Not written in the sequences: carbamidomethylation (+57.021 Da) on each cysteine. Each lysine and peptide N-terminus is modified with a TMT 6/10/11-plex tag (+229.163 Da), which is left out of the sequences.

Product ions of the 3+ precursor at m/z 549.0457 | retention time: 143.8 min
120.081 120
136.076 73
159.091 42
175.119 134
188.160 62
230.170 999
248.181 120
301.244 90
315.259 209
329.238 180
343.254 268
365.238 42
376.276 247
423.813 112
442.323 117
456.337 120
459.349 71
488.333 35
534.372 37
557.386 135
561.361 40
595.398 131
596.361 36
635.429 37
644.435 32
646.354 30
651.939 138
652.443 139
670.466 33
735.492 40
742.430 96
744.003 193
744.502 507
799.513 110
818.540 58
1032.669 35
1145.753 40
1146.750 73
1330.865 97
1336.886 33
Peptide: ILTIEIKK
Match probability: 0.99
Chemical formula: C69[13C]12H144N13[15N]3O18
Calculated monoisotopic mass: 1644.1158 Da
Precursor mass error: -0.3 ppm
Intensity explained: 53%
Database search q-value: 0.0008
Protein: DnaJ homolog subfamily B member 4 (DNAJB4, Q9UDY4)
Order not shown by the fragments: I6-K7
Fragment ions: cleaved tag (230.170), a(1) (315.259), b(1) (343.254), y(1) (376.276), y(3)^2 (423.813), b(2) (456.337), y(4)^2 (488.333), b(3) (557.386), y(6)^2 (595.398), b(7)^2 (635.429), y(7)^2 (651.939), y(7)^2 isotope (652.443), b(4) (670.466), b(5) (799.513)

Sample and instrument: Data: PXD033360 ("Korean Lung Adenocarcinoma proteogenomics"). Sample source (organism): Homo sapiens. Experimental condition: material: lung tissue; clinical group: never-smoker lung adenocarcinoma without EGFR or ALK alteration; extract: tryptic peptides, high-pH reversed-phase fraction, global proteome; fraction: 5. The peptides come from proteins digested with trypsin. The peptide ions were fragmented by HCD; the mass spectrometer was Q Exactive.